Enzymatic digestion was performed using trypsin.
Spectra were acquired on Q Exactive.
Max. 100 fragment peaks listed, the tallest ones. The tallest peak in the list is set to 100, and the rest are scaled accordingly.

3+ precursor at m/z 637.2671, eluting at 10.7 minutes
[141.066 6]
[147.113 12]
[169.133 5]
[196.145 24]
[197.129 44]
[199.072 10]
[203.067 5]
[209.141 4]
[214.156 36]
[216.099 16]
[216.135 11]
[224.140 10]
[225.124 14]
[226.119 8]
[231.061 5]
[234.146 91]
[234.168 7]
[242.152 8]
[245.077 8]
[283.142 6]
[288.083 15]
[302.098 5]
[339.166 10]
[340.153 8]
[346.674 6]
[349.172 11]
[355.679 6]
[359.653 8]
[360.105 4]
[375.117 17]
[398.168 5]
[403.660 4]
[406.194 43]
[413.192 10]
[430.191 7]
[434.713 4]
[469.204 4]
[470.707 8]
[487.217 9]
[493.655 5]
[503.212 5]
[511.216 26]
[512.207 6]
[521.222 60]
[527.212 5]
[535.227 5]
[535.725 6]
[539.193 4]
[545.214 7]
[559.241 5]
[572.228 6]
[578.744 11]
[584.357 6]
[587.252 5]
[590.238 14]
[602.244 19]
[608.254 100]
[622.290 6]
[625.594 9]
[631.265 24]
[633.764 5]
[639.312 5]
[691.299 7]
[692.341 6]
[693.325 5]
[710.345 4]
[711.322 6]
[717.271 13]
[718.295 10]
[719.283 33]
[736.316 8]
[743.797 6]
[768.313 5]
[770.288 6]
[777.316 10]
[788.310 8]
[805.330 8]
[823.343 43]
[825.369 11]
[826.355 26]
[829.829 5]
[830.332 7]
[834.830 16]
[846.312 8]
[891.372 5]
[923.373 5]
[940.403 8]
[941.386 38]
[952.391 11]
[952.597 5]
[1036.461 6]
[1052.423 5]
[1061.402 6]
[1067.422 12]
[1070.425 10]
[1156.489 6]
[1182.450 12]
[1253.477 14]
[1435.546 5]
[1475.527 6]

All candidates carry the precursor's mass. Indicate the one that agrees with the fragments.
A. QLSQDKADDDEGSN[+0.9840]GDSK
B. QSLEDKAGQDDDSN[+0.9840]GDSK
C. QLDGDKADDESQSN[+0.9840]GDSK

C; QLDGDKADDESQSN[+0.9840]GDSK. Totals of matched b and y ions: 9 for A, 8 for B and 17 for C.

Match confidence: high
Fragment assignments: 147.113 = y1 | 203.067 = int SN[+0.9840] | 214.156 = a2 | 216.099 = int SQ | 216.135 = y2-18 | 224.140 = b2-18 | 225.124 = b2-17 | 231.061 = int DD | 234.146 = y2 | 242.152 = b2 | 245.077 = int DE | 288.083 = int DGD | 302.098 = int ADD | 339.166 = b3-18 | 340.153 = b3-17 | 349.172 = y3 | 355.679 = b7-18^2+ | 359.653 = y7-18^2+ | 360.105 = int DDE | 375.117 = int SN[+0.9840]GD | 403.660 = y8-17^2+ | 406.194 = y4 | 413.192 = b8-18^2+ | 430.191 = int DKAD | 470.707 = b9-18^2+ | 503.212 = y5-18 | 511.216 = b5-18 | 512.207 = b5-17 | 521.222 = y5 | 535.227 = b10-18^2+ | 535.725 = b10-17^2+ | 578.744 = b11-18^2+ | 590.238 = y6-18 | 608.254 = y6 | 631.265 = parent-18^3+ | 639.312 = b6-18 | 691.299 = y13^2+ | 710.345 = b7-18 | 718.295 = y7-18 | 719.283 = y7-17 | 736.316 = y7 | 743.797 = b14-18^2+ | 768.313 = y15-18^2+ | 777.316 = y15^2+ | 805.330 = y8-18 | 823.343 = y8 | 825.369 = b8-18 | 826.355 = b8-17 | 829.829 = b16-18^2+ | 830.332 = b16-18^2+ 13C | 834.830 = y16^2+ | 891.372 = y17^2+ | 940.403 = b9-18 | 941.386 = b9-17 | 952.391 = y9 | 1067.422 = y10 | 1070.425 = b10-17 | 1156.489 = b11-18 | 1182.450 = y11 | 1253.477 = y12